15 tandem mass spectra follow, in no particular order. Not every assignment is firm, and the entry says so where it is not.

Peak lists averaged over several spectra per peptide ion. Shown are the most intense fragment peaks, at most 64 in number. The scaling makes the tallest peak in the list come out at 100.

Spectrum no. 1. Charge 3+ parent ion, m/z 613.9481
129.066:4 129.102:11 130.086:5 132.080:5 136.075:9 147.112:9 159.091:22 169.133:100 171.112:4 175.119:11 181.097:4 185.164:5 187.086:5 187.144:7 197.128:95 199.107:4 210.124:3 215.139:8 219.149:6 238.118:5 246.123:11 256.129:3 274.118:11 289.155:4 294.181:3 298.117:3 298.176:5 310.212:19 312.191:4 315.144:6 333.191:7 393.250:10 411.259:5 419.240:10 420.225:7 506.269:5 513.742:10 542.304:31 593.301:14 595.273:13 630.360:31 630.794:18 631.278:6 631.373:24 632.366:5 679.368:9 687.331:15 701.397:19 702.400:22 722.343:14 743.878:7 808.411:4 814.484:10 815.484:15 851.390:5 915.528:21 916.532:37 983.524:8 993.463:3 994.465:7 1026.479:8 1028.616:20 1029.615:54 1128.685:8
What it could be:
  SWWQLSNSEESSPFR - good
Cleavages seen: 7 of 14
What each peak is: y1 (175.12); y3 (419.24); y3^2 (210.12); y4 (506.27); y5 (593.30); y6 (722.34); y7 (851.39); b2 (274.12); a2 (246.12); imm W (159.09)

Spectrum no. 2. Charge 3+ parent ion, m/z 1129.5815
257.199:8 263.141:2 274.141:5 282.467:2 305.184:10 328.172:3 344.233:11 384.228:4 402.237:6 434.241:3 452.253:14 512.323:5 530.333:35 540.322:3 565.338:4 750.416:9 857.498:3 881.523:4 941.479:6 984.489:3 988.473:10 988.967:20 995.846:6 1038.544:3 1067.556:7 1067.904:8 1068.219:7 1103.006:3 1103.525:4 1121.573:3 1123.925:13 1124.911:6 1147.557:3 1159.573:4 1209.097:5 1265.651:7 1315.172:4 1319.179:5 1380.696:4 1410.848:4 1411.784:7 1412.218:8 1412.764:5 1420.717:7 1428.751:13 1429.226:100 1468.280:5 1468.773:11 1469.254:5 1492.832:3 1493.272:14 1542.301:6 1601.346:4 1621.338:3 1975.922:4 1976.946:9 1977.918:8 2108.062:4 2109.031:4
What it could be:
  SVSKKPMVLVILDGYGYREEQQDN(+0.98)AIFSAK - tentative
  SVSKKPMVLVILDGYGYREEQ(+0.98)QDNAIFSAK - speculative
  SVSKKPMVLVILDGYGYREEQQ(+0.98)DNAIFSAK - speculative
Localization is not certain.
What each peak is (best match): y3 (305.18); y4 (452.25); y5 (565.34); y17 (1976.95); y17^2 (988.97); y19^2 (1103.01); y20^2 (1159.57); y21^2 (1209.10); y22^2 (1265.65); y23^2 (1315.17); y24^2 (1380.70); y25^2 (1429.23); y26^2 (1493.27); y27^3 (1038.54); y28^3 (1067.56); b3 (274.14); b4 (402.24); b5 (530.33); b8 (857.50); b13 (1410.85); b26^2 (1468.28); y4-18 (434.24); y25-17^2 (1420.72); b4-18 (384.23); b5-18 (512.32); p-17^3 (1123.93); int. KK (257.20); int. PMV (328.17); int. SKK (344.23); int. PMVLV (540.32); y28^3+i (1067.90); y19^2+i (1103.53); b26^2+i (1468.77); b26^2+2i (1469.25); y17+i (1977.92)

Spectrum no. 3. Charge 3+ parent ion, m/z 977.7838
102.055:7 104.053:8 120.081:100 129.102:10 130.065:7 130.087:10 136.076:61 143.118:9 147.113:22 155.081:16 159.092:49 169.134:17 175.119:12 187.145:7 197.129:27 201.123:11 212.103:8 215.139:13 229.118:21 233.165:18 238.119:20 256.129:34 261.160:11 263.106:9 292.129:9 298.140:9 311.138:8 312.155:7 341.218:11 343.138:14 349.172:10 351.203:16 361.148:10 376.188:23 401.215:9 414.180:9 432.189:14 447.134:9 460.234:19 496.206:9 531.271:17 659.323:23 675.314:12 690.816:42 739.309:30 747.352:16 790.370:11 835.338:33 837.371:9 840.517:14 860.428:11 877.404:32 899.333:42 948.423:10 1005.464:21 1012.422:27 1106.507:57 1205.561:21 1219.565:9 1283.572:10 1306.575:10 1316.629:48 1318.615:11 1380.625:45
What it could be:
  SSWAYFLYEYAGIPGTLLC(+57.02)GWM(+15.99)SDK - good
Cleavages seen: 11 of 24
What each peak is: y1 (147.11); y3 (349.17); y4 (496.21); y6 (739.31); y7 (899.33); y8 (1012.42); y11 (1283.57); y12 (1380.63); y12^2 (690.82); y13^2 (747.35); b3 (361.15); b4 (432.19); y1-18 (129.10); y1-17 (130.09); y6-64 (675.31); y7-64 (835.34); y11-64 (1219.57); y12-64 (1316.63); y17-18^2 (948.42); b3-18 (343.14); b4-18 (414.18); int. PG (155.08); int. TL-28 (187.15); int. TL-18 (197.13); int. TL (215.14); int. FL-28 (233.17); int. PGT-18 (238.12); int. PGT (256.13); int. FL (261.16); int. YAG (292.13); int. YF (311.14); imm E (102.06); imm M (104.05); imm F (120.08); imm Y (136.08); imm W (159.09)

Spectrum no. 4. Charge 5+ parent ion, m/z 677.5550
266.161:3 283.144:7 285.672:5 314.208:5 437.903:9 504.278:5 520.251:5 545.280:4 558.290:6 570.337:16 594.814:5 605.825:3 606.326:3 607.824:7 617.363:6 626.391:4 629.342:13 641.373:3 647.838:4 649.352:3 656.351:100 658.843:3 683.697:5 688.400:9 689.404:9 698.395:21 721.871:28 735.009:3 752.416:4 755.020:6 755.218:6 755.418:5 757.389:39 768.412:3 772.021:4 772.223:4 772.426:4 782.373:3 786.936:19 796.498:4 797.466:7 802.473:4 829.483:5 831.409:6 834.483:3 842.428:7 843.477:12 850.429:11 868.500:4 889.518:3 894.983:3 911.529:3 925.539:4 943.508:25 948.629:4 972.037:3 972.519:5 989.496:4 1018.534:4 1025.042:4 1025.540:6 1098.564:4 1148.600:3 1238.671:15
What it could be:
  TVILN(+0.98)EGDFVVFYPGEVHKPLC(+57.02)AVGAPAQVR - good
Cleavages seen: 11 of 30
What each peak is: y5 (570.34); y5^2 (285.67); y6 (641.37); y7 (698.40); y8 (797.47); y9 (868.50); y12 (1238.67); y14^2 (752.42); y17^2 (894.98); y18^2 (943.51); y18^3 (629.34); y19^2 (1025.04); y19^3 (683.70); b3 (314.21); int. PGEVH (520.25); y19^2+i (1025.54)

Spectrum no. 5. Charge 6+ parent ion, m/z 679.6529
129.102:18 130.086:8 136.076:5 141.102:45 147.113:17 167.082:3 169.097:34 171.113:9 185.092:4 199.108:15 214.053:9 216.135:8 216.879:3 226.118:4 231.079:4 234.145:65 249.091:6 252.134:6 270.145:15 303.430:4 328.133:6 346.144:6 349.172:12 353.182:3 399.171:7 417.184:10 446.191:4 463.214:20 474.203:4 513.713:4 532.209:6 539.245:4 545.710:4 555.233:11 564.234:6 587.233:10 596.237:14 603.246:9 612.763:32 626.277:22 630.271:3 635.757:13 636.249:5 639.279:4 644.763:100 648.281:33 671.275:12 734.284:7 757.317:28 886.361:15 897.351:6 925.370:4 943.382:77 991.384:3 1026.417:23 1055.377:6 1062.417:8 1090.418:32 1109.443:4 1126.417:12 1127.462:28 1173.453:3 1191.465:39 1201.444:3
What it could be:
  SRAGMTINPTNWLMLFGSYAQAFRAPTM(+15.99)GEMYNDSK - fair
  SRAGMTINPTNWLM(+15.99)LFGSYAQAFRAPTMGEMYNDSK - speculative
  SRAGM(+15.99)TINPTNWLMLFGSYAQAFRAPTMGEMYNDSK - speculative
Localization is not certain.
What each peak is (best match): y1 (147.11); y2 (234.15); y3 (349.17); y4 (463.21); y5 (626.28); y6 (757.32); y7 (886.36); y8 (943.38); y9 (1090.42); y9^2 (545.71); y10 (1191.47); y10^2 (596.24); y11^2 (644.76); y1-18 (129.10); y1-17 (130.09); y2-18 (216.14); y4-17 (446.19); y8-18 (925.37); y9-64 (1026.42); y9-64^2 (513.71); y10-64 (1127.46); y10-18 (1173.45); y10-64^2 (564.23); y10-18^2 (587.23); y11-64^2 (612.76); y11-18^2 (635.76); y11-17^2 (636.25); y12-18^2 (671.28); int. AP-28 (141.10); int. AP (169.10); int. PT-28 (171.11); int. PT (199.11); int. TM(+15.99)-18 (231.08); int. TM(+15.99) (249.09); int. APT-18 (252.13); int. APT (270.15); int. PTM(+15.99)-18 (328.13); int. PTM(+15.99) (346.14); int. APTM(+15.99) (417.18); int. PTM(+15.99)GE (532.21); imm Y (136.08)

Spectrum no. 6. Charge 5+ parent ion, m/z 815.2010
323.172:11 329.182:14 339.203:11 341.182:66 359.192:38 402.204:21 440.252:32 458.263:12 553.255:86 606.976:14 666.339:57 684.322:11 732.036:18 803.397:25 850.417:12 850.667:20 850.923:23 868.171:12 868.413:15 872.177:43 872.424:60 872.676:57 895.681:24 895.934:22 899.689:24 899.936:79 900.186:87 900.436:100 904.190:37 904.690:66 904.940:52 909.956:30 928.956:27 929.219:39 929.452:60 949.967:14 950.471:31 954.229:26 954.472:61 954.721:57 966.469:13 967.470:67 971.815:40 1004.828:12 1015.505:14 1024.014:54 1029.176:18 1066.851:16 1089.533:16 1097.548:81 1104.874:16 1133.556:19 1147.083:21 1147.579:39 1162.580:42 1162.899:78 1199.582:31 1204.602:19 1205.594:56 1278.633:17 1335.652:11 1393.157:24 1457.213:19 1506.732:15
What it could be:
  TGVTVQ(+0.98)SSLDAVKDDFDVFIDFTRPEGTLNHLAFC(+57.02)R - firm
Cleavages seen: 18 of 35
What each peak is: y4 (553.26); y5 (666.34); y6 (803.40); y6^2 (402.20); y15^2 (909.96); y15^3 (606.98); y16^2 (967.47); y17^2 (1024.01); y18^2 (1097.55); y18^3 (732.04); y19^2 (1147.08); y20^2 (1204.60); y22^2 (1335.65); y23^2 (1393.16); y24^2 (1457.21); y24^3 (971.82); y25^2 (1506.73); y25^3 (1004.83); y27^3 (1066.85); y29^3 (1133.56); y30^3 (1162.58); y31^3 (1205.59); b4 (359.19); b5 (458.26); y17-17^2 (1015.51); b4-18 (341.18); b5-18 (440.25); int. TLN (329.18); y19^2+i (1147.58); y30^3+i (1162.90)

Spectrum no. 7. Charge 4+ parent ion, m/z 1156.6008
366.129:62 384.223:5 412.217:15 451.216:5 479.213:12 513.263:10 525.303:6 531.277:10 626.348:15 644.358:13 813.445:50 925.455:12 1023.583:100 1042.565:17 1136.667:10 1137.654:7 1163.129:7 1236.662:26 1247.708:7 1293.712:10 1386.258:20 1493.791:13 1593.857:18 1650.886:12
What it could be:
  SYDLPETTSEAELLELIDTLNADNTIDGILVQLPLPAGIDNVK - tentative
What each peak is: y8 (813.45); y10 (1023.58); y11 (1136.67); b3 (366.13); b4 (479.21); y12-17 (1247.71); y25-18^2 (1293.71); a4 (451.22); y11+i (1137.65)

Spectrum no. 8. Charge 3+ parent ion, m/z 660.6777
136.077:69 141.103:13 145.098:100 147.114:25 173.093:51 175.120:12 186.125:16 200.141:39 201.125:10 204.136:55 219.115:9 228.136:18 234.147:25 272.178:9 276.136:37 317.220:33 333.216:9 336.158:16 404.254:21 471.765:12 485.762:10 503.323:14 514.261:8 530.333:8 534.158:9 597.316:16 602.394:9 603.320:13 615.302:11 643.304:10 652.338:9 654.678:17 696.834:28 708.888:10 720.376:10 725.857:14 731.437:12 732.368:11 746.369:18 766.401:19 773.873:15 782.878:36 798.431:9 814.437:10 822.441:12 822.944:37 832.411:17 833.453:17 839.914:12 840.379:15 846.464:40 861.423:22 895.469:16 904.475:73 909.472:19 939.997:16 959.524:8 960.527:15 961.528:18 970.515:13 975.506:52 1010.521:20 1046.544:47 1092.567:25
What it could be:
  TAYIDRIHTSYENVLGK - firm
Cleavages seen: 15 of 16
What each peak is: y1 (147.11); y2 (204.14); y3 (317.22); y5 (530.33); y7 (822.44); y8 (909.47); y9 (1010.52); y12^2 (708.89); y13^2 (766.40); y14^2 (822.94); y15^2 (904.48); y15^3 (603.32); y16^2 (940.00); b2 (173.09); b3 (336.16); b6 (720.38); b7 (833.45); b8 (970.52); b8^2 (485.76); b12^2 (725.86); b13^2 (782.88); b14^2 (832.41); y2-18 (186.13); y14-17^2 (814.44); y15-18^2 (895.47); b13-18^2 (773.87); a2 (145.10); p-18^3 (654.68); imm Y (136.08)

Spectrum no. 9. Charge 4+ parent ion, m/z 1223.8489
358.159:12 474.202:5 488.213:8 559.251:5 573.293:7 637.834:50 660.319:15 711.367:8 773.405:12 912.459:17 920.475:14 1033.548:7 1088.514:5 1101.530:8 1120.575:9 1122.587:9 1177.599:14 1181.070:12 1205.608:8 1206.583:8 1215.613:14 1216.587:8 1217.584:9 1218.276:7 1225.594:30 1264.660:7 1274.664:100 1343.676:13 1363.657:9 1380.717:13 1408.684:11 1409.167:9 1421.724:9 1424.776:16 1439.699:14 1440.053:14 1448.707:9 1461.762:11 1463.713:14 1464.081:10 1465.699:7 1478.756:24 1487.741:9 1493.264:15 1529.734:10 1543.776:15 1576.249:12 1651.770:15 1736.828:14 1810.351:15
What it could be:
  TFGEAAC(+57.02)QQELEAFLAHRDQITALDLAGDELGFPGSLFLSHFNR - good
Cleavages seen: 12 of 43
What each peak is: y4 (573.29); y5 (660.32); y6 (773.41); y7 (920.48); y8 (1033.55); y9 (1120.58); y10 (1177.60); y11 (1274.66); y11^2 (637.83); y12 (1421.72); y12^2 (711.37); y13 (1478.76); y41^3 (1529.73); b25^2 (1408.68); b5-18 (488.21); b6-18 (559.25); int. DEL (358.16); b25^2+i (1409.17)

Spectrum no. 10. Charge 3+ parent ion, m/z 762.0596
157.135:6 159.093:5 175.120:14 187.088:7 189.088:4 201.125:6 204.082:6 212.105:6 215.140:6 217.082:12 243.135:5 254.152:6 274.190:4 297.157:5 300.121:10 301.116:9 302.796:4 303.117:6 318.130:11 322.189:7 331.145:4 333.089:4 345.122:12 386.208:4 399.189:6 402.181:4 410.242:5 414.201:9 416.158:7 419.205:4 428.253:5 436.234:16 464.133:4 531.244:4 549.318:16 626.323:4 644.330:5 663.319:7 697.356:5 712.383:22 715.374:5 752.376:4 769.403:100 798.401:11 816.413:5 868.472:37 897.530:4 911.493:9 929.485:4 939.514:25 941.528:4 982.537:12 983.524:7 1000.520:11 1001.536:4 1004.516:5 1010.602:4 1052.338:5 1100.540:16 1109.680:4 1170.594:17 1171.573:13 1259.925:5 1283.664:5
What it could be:
  TDTVN(+0.98)LATIAIAC(+57.02)AVGYLNFR - firm
Cleavages seen: 12 of 20
What each peak is: y1 (175.12); y2 (322.19); y3 (436.23); y4 (549.32); y5 (712.38); y6 (769.40); y7 (868.47); y8 (939.51); y10 (1170.59); y11 (1283.66); b2 (217.08); b3 (318.13); b10 (1001.54); y3-17 (419.21); y6-17 (752.38); b3-18 (300.12); b4-18 (399.19); b10-18 (983.52); a2 (189.09); int. TV (201.13); int. TI (215.14); int. AC(+57.02)A (303.12); int. C(+57.02)AV (331.15); int. AC(+57.02)AV (402.18)

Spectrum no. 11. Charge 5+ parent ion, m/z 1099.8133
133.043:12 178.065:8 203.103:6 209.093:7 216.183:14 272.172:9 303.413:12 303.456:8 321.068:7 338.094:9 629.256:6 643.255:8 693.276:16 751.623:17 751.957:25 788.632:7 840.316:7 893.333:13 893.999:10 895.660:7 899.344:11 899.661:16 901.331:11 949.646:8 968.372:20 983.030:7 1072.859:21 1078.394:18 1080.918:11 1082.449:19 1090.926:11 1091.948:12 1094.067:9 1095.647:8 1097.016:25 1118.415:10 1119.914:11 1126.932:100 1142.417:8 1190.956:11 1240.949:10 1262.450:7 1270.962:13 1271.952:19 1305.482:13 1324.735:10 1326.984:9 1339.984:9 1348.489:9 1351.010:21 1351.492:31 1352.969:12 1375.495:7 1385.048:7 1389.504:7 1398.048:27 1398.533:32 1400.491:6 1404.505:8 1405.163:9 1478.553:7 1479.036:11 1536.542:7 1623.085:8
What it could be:
  TTC(+57.02)YRPSC(+57.02)C(+57.02)VSSC(+57.02)C(+57.02)RPQC(+57.02)C(+57.02)QSVC(+57.02)C(+57.02)QPTC(+57.02)C(+57.02)RPTC(+57.02)C(+57.02)ETTC(+57.02)C(+57.02)HPR - good
Cleavages seen: 12 of 41
What each peak is: y2 (272.17); y16^2 (1078.39); y17^2 (1126.93); y17^3 (751.62); y18^2 (1190.96); y19^2 (1270.96); y20^2 (1351.01); y21^2 (1400.49); b2 (203.10); b10^2 (643.26); b15^2 (968.37); b17^2 (1080.92); b19^2 (1240.95); b21^2 (1348.49); b21^3 (899.34); b22^2 (1398.05); y17-17^2 (1118.42); y19-17^2 (1262.45); b21-17^2 (1339.98); b22-17^2 (1389.50); imm C(cam) (133.04); y17^3+i (751.96); y20^2+i (1351.49); b22^2+i (1398.53)

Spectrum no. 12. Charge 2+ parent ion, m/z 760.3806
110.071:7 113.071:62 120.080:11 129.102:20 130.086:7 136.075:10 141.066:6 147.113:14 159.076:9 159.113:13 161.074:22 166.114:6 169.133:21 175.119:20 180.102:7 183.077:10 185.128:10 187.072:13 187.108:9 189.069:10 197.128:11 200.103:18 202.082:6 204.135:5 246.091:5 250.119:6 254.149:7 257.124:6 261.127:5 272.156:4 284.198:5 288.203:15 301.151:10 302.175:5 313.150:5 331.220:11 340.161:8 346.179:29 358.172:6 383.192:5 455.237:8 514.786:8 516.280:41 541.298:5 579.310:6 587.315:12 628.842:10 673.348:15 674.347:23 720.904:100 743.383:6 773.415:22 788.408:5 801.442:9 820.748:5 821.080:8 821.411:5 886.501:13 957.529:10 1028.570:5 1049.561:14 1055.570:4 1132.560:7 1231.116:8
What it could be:
  SVN(+0.98)YGPLGYIHNGK - good
Cleavages seen: 6 of 13
What each peak is: y1 (147.11); y2 (204.14); y4 (455.24); y7 (788.41); y10 (1055.57); b2 (187.11); y1-18 (129.10); y1-17 (130.09); y3-17 (301.15); a2 (159.11); imm H (110.07); imm Y (136.08)

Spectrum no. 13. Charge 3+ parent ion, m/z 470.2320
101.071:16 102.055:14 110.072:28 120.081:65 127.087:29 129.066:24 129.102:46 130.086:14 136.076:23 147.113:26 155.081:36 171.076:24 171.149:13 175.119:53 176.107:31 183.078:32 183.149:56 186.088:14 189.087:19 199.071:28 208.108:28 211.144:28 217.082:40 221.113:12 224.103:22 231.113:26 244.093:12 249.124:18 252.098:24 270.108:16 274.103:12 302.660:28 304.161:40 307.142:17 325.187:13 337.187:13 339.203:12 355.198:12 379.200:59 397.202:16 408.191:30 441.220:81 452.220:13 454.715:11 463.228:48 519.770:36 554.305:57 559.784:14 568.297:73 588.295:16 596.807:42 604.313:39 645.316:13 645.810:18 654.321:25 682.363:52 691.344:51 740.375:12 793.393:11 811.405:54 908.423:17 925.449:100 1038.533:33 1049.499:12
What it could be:
  TN(+0.98)GPLNEQLHER - firm
Cleavages seen: 11 of 11
What each peak is: y1 (175.12); y2 (304.16); y3 (441.22); y3^2 (221.11); y4 (554.31); y5 (682.36); y6 (811.41); y7 (925.45); y7^2 (463.23); y8 (1038.53); y8^2 (519.77); y9^2 (568.30); y9^3 (379.20); y10^2 (596.81); y11^2 (654.32); b2 (217.08); b3 (274.10); y6-18 (793.39); y6-18^2 (397.20); y7-17 (908.42); y7-17^2 (454.72); y9-17^2 (559.78); y10-17^2 (588.30); y11-18^2 (645.32); y11-17^2 (645.81); b2-18 (199.07); a2 (189.09); int. GP-28 (127.09); int. GP (155.08); int. PL-28 (183.15); int. PL (211.14); int. NE (244.09); int. N(+0.98)GP (270.11); int. PLN (325.19); imm Q (101.07); imm E (102.06); imm H (110.07)

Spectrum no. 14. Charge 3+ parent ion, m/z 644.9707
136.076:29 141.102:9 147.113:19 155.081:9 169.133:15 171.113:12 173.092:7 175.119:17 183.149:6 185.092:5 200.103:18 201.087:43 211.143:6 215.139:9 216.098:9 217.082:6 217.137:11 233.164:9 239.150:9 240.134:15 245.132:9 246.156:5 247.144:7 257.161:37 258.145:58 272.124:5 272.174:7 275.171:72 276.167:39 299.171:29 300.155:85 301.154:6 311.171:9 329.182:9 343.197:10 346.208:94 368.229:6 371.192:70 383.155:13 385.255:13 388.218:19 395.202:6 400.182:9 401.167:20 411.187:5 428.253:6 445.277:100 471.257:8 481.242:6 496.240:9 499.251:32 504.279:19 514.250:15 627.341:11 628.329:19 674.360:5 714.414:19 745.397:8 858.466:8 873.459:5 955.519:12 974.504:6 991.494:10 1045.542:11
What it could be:
  TNYDAYYSPGSPLLDTR - good
Cleavages seen: 7 of 16
What each peak is: y1 (175.12); y2 (276.17); y4 (504.28); y6 (714.41); y8 (858.47); y9 (955.52); b2 (216.10); imm Y (136.08)

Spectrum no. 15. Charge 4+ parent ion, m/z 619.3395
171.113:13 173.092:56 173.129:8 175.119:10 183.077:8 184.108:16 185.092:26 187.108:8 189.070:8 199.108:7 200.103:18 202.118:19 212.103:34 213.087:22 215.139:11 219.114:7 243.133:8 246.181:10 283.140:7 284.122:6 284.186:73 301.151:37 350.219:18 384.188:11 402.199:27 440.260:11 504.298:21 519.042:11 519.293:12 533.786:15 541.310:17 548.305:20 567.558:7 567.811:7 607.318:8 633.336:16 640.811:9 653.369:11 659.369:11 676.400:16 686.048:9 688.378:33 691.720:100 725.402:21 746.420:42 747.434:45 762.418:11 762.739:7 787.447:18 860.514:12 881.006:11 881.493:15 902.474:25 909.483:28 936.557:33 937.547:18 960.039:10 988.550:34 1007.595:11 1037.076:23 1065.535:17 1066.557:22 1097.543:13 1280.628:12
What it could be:
  TAQTPGGTGALRVAADFLAKNTSVK - firm
Cleavages seen: 12 of 24
What each peak is: y2 (246.18); y5 (548.31); y6 (676.40); y7 (747.43); y8 (860.51); y9 (1007.60); y9^2 (504.30); y17^2 (881.01); y19^2 (960.04); y20^2 (988.55); y20^3 (659.37); y21^2 (1037.08); y21^3 (691.72); y22^3 (725.40); b2 (173.09); b3 (301.15); b4 (402.20); b3-18 (283.14); b3-17 (284.12); b4-18 (384.19); int. PGG (212.10); y17^2+i (881.49)

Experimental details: Organism of origin: Escherichia coli. The peptide ions were fragmented by HCD.